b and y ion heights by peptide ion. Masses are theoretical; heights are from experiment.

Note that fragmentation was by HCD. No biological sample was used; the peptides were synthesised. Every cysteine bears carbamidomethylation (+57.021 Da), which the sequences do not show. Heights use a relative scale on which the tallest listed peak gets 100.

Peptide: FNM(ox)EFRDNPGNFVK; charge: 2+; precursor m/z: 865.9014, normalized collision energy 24
1338.5531   14 b(11) | 1070.4360   46 b(8) | 956.3931   46 b(7) | 792.8486   40 b(13)²⁺ | 775.4097   51 y(7) |
743.3145   100 b(12)²⁺ | 735.3457   18 y(12)²⁺ | 669.7802   76 b(11)²⁺ | 661.3668   48 y(6) | 393.2496   17 y(3) |
246.1812   40 y(2) | 147.1128   38 y(1)

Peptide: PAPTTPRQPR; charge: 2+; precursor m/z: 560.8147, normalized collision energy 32
952.5323   13 y(8) | 855.4796   2 y(7) | 849.4577   2 b(8) | 653.3842   7 y(5) | 512.2883   24 y(9)²⁺ |
476.7698   100 y(8)²⁺ | 327.1957   2 y(5)²⁺ | 272.1717   7 y(2) | 175.1190   9 y(1) | 169.0972   18 b(2)

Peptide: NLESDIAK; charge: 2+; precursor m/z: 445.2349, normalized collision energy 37
775.4196   5 y(7) | 672.3199   3 b(6) | 662.3356   48 y(6) | 533.2930   57 y(5) | 446.2609   16 y(4) |
357.1768   5 b(3) | 331.2340   42 y(3) | 228.1343   18 b(2) | 218.1499   100 y(2) | 147.1128   55 y(1)

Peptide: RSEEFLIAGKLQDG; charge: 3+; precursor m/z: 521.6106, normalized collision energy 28
1003.5208   1 b(9) | 914.5306   1 y(9) | 875.4622   15 b(7) | 801.4465   21 y(8) | 762.3781   100 b(6) |
744.3963   1 b(13)²⁺ | 688.3624   76 y(7) | 686.8828   3 b(12)²⁺ | 649.2940   69 b(5) | 622.8535   1 b(11)²⁺ |
617.3253   46 y(6) | 560.3038   3 y(5) | 502.2256   17 b(4) | 473.7533   1 b(8)²⁺ | 457.7689   1 y(9)²⁺ |
438.2347   5 b(7)²⁺ | 432.2089   3 y(4) | 401.2269   8 y(8)²⁺ | 381.6927   10 b(6)²⁺ | 373.1830   1 b(3) |
344.6848   7 y(7)²⁺ | 325.1506   3 b(5)²⁺ | 319.1248   3 y(3) | 251.6164   1 b(4)²⁺ | 244.1404   1 b(2) |
191.0663   7 y(2)

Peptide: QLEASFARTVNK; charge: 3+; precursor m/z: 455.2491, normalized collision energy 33
1122.5902   1 y(10) | 993.5476   13 y(9) | 922.5105   35 y(8) | 835.4785   29 y(7) | 688.4100   37 y(6) |
618.3408   11 y(11)²⁺ | 617.3729   12 y(5) | 609.3173   16 b(11)²⁺ | 561.7988   63 y(10)²⁺ | 552.2958   3 b(10)²⁺ |
497.2774   100 y(9)²⁺ | 461.7589   97 y(8)²⁺ | 461.2718   7 y(4) | 418.2429   40 y(7)²⁺ | 360.2242   4 y(3) |
344.7086   25 y(6)²⁺ | 309.1901   5 y(5)²⁺ | 261.1557   44 y(2) | 242.1499   6 b(2) | 147.1128   51 y(1) |
131.0815   5 y(2)²⁺

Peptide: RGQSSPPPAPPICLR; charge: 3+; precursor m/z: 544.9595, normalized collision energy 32
1020.5659   10 y(9) | 975.5007   3 b(10) | 923.5131   48 y(8) | 878.4479   57 b(9) | 826.4604   16 y(7) |
755.4233   86 y(6) | 710.3580   3 b(7) | 658.3705   60 y(5) | 613.3052   4 b(6) | 561.3177   7 y(4) |
559.3130   9 y(10)²⁺ | 516.2525   64 b(5) | 510.7866   15 y(9)²⁺ | 488.2540   15 b(10)²⁺ | 462.2602   3 y(8)²⁺ |
448.2337   5 y(3) | 439.7276   5 b(9)²⁺ | 429.2205   4 b(4) | 404.2090   7 b(8)²⁺ | 378.2153   100 y(6)²⁺ |
355.6826   21 b(7)²⁺ | 342.1884   3 b(3) | 329.6889   20 y(5)²⁺ | 307.1562   31 b(6)²⁺ | 288.2030   2 y(2) |
281.1625   1 y(4)²⁺ | 258.6299   5 b(5)²⁺ | 175.1190   5 y(1)

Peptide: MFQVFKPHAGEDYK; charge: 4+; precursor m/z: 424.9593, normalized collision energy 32
1044.5109   5 y(9) | 916.4159   60 y(8) | 819.3632   12 y(7) | 709.8568   4 y(12)²⁺ | 682.3043   23 y(6) |
645.8275   15 y(11)²⁺ | 611.2672   26 y(5) | 596.2933   9 y(10)²⁺ | 554.2457   3 y(4) | 522.7591   12 y(9)²⁺ |
506.2432   3 b(4) | 458.7116   19 y(8)²⁺ | 425.2031   9 y(3) | 410.1852   8 y(7)²⁺ | 407.1747   6 b(3) |
341.6558   2 y(6)²⁺ | 310.1761   100 y(2) | 279.1162   4 b(2) | 147.1128   37 y(1)

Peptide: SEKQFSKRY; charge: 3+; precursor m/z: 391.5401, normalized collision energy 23
828.4363   6 y(6) | 700.3777   5 y(5) | 553.3093   8 y(4) | 543.2905   22 y(8)²⁺ | 478.7693   100 y(7)²⁺ |
473.2354   6 b(4) | 466.2773   7 y(3) | 414.7218   12 y(6)²⁺ | 217.0819   14 b(2) | 182.0812   12 y(1)

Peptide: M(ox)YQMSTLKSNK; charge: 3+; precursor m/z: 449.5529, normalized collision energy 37
908.4870   10 y(8) | 777.4465   35 y(7) | 690.4145   16 y(6) | 589.3668   37 y(5) | 476.2827   75 y(4) |
454.7471   6 y(8)²⁺ | 439.1646   24 b(3) | 389.2269   18 y(7)²⁺ | 348.1878   100 y(3) | 345.7109   14 y(6)²⁺ |
311.1060   18 b(2) | 295.1870   10 y(5)²⁺ | 261.1557   28 y(2) | 238.6450   4 y(4)²⁺ | 147.1128   60 y(1)

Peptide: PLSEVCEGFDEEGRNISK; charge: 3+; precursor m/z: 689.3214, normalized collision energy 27
1540.6697   1 y(13) | 1380.6390   3 y(12) | 1251.5964   4 y(11) | 1194.5750   1 y(10) | 1134.4772   1 b(10) |
1047.5065   5 y(9) | 984.9520   28 y(17)²⁺ | 960.4257   1 b(17)²⁺ | 932.4796   3 y(8) | 928.4100   100 y(16)²⁺ |
916.9096   2 b(16)²⁺ | 884.8940   10 y(15)²⁺ | 872.3818   1 b(8) | 860.3676   3 b(15)²⁺ | 820.3727   15 y(14)²⁺ |
803.4370   3 y(7) | 770.8384   20 y(13)²⁺ | 690.8231   3 y(12)²⁺ | 686.3178   1 b(6) | 674.3944   3 y(6) |
626.3018   6 y(11)²⁺ | 597.7911   1 y(10)²⁺ | 526.2871   4 b(5) | 466.7434   3 y(8)²⁺ | 427.2187   6 b(4) |
402.2221   1 y(7)²⁺ | 337.7008   1 y(6)²⁺ | 298.1761   6 b(3) | 234.1448   7 y(2) | 211.1441   19 b(2) |
147.1128   6 y(1)